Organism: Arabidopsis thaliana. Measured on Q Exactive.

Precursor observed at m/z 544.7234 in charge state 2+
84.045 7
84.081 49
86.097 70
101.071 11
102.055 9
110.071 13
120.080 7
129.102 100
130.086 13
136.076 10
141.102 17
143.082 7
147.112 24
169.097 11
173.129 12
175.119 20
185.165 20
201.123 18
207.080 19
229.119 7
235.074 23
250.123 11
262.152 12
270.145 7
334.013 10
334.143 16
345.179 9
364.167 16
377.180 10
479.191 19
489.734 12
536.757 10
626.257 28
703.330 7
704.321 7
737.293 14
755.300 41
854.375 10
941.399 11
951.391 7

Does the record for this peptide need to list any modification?
Modified: yes (oxidation on M1).

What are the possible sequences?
{"M(ox)SVEFDNCK": 0.99}

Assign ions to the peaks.
147.112,y1
250.123,y2
364.167,y3
479.191,y4
626.257,y5
755.300,y6
854.375,y7
941.399,y8
235.074,b2
334.143,b3
129.102,y1-H2O
130.086,y1-NH3
737.293,y6-H2O
270.145,b3-CH4SO
207.080,a2
84.045,Imm-E-H2O
84.081,Imm-K-NH3
102.055,Imm-E
120.080,Imm-F

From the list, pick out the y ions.
y1, y2, y3, y4, y5, y6, y7 and y8.

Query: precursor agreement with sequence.
The mass error is +0.7 ppm, as the calculated m/z is 544.7230.

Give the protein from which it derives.
Chaperonin 60 subunit beta 1, chloroplastic (CPN60B1, P21240), residues 265 to 273.

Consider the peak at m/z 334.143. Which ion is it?
For m/z 334.143, the assignment is b3: the first 3 residues (MSV), charge 1+.